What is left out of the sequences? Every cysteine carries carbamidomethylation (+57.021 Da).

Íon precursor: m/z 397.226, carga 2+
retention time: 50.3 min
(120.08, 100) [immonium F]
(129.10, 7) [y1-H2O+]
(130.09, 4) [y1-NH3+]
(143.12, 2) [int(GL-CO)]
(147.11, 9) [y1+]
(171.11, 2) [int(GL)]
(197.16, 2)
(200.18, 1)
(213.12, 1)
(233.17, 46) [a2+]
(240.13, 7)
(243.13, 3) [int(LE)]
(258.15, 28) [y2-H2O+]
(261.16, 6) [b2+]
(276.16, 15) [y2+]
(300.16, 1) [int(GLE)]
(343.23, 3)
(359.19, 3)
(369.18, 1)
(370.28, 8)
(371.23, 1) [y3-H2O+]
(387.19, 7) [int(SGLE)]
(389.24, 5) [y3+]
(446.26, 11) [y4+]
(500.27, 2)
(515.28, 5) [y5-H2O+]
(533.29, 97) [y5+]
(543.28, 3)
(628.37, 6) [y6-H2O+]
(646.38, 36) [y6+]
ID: FLSGLEK
ID confidence: very strong
Modified residues: none
Theoretical neutral mass: 792.4382 Da
Backbone bonds with an ion: 6 of 6
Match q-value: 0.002
Order not shown by the fragments: none

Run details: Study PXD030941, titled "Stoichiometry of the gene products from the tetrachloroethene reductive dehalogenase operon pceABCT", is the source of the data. Digested with trypsin. Instrument: Orbitrap Exploris 480.